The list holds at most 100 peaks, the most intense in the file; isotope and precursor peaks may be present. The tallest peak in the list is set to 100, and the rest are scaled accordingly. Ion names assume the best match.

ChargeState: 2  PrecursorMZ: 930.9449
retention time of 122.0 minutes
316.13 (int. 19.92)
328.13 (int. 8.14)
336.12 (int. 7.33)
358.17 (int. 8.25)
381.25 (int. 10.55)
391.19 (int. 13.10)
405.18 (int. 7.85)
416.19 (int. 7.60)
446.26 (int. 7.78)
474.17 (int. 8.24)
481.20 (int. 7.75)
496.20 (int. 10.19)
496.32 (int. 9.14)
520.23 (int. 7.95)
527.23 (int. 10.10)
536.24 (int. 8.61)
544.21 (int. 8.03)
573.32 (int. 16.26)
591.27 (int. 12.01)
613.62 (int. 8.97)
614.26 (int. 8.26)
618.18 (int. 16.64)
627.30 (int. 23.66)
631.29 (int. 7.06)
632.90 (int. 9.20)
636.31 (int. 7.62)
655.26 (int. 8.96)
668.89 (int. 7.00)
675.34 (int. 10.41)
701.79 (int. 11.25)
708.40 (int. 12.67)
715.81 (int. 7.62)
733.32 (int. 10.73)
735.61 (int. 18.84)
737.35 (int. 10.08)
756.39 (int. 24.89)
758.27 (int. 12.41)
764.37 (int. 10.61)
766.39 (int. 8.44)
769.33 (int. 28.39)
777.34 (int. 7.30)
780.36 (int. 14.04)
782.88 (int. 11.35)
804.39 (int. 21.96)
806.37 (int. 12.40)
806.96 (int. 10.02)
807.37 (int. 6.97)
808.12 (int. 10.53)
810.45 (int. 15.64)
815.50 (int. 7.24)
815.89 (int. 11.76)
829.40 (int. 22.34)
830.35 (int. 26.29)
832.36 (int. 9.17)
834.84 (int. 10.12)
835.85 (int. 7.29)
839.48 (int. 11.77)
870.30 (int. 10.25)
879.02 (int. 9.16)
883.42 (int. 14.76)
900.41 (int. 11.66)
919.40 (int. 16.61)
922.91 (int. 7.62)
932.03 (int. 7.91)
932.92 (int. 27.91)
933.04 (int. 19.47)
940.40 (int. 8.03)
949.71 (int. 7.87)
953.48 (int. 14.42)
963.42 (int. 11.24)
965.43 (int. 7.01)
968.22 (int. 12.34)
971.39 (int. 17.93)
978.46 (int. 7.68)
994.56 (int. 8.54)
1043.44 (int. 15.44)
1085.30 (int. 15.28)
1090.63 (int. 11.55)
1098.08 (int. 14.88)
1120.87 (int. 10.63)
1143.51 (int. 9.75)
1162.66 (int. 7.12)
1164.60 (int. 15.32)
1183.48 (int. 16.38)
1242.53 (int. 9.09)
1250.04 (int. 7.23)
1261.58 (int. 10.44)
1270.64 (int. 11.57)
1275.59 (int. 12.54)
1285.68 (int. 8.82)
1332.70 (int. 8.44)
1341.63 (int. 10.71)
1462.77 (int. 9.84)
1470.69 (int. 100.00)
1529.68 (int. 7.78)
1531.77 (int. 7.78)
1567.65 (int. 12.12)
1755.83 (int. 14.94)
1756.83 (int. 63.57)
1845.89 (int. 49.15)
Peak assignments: 391.19 y3 +WVS, 520.23 y4 +E, 591.27 y5 +A, 1341.63 b12, 1470.69 b13 +E, 1755.83 b15 +WV, 627.30 b11-NH3^2
Interpretation: VDEDEEALKQLAEWVS
Est. probability: 90%
Mods: none
Formula: C81H125N19O31
Calculated mass: 1859.8789 Da
Matched intensity: 14%
Bond coverage: 4 of 15
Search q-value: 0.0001
Protein: Charged multivesicular body protein 4a (CHMP4A, Q9BY43)
Protein's organism: Homo sapiens
Order not shown by the fragments: V1-L11, W14-V15

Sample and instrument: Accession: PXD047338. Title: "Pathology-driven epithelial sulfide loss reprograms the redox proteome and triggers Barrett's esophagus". In terms of species, the sample is from Homo sapiens. Sample details: material: esophageal biopsy. The digest was prepared with trypsin. These spectra were measured on timsTOF Pro 2.